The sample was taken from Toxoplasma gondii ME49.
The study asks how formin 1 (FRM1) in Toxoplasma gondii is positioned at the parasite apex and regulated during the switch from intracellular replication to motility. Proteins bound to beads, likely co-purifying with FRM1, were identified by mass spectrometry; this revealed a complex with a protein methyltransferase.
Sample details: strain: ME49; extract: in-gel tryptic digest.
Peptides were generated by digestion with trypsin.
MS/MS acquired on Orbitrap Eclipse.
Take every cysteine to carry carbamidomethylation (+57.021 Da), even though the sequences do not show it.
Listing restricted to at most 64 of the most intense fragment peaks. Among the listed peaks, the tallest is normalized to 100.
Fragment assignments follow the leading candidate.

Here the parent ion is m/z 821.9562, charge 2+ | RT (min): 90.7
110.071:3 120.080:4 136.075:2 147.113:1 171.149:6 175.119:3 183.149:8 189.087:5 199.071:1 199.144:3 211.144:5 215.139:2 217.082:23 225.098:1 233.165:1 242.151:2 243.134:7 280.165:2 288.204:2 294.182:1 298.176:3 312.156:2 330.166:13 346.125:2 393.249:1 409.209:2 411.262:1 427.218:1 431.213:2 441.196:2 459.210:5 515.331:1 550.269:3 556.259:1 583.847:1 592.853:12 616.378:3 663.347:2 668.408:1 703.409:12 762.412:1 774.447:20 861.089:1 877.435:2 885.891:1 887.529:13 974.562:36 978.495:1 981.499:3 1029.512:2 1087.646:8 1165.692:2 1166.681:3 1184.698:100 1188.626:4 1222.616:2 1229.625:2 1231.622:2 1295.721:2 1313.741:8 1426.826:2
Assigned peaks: 175.119 y1 | 288.204 y2 | 515.331 y4 | 616.378 y5 | 703.409 y6 | 774.447 y7 | 887.529 y8 | 974.562 y9 | 1087.646 y10 | 1184.698 y11 | 592.853 y11(2+) | 1313.741 y12 | 1426.826 y13 | 217.082 b2 | 330.166 b3 | 459.210 b4 | 556.259 b5 | 1166.681 y11-H2O | 583.847 y11-H2O(2+) | 1295.721 y12-H2O | 199.071 b2-H2O | 312.156 b3-H2O | 441.196 b4-H2O | 189.087 a2 | 431.213 a4 | 183.149 internal PI-CO | 211.144 internal PI | 215.139 internal EL-CO | 243.134 internal EL | 280.165 internal PIS-H2O | 298.176 internal PIS | 411.262 internal PISL | 427.218 internal EPIS
Peptide candidates:
  SELEPISLASTNLLR 0.99
PTMs: none
Chemical formula: C71H123N19O25
Share of listed intensity explained: 84%
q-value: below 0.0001
Organism: Toxoplasma gondii
Neutral mass: 1641.898 Da